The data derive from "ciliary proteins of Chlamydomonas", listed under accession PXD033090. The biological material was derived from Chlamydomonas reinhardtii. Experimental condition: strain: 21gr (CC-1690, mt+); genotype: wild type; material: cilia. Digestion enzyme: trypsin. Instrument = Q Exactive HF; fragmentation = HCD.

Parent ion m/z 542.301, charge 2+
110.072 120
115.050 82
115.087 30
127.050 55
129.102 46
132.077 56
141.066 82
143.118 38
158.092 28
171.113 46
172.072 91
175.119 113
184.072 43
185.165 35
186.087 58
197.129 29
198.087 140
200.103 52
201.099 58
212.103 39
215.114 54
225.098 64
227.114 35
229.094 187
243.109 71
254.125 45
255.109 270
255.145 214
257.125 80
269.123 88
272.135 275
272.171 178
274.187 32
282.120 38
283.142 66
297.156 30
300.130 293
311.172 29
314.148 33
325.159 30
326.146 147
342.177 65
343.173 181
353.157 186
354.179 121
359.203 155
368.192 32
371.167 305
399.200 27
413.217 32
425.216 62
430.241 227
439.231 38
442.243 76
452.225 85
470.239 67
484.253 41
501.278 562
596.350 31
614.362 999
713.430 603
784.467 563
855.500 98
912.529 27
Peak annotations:
ion	m/z
y1 +R	175.119
y2 +P	272.171
y3 +S	359.203
y4 +A	430.241
y5 +A	501.278
y6 +L	614.362
y7 +V	713.430
y8 +A	784.467
y9 +A	855.500
y10 +G	912.529
b2 +GG	115.050
b3 +G	172.072
b4 +G	229.094
b5 +A	300.130
b6 +A	371.167
b7 +V	470.239
y1-17	158.092
y2-17	255.145
y3-17	342.177
y4-17	413.217
y5-17	484.253
y6-18	596.350
b5-18	282.120
b6-18	353.157
b7-18	452.225
a4	201.099
a5	272.135
a6	343.173
a7	442.243
int. AV-28	143.118
int. AV	171.113
int. GGA	186.087
int. GAA	200.103
int. GGGA	243.109
int. GGAA	257.125
Best hit: GGGGAAVLAASPR
Confidence in the match: very strong, 99%
Mods: none
Elemental formula: C45H78N16O15
Explained intensity: 77%
Protein's organism: Chlamydomonas reinhardtii
Measured neutral mass: 1082.587 Da
Order taken from the database: none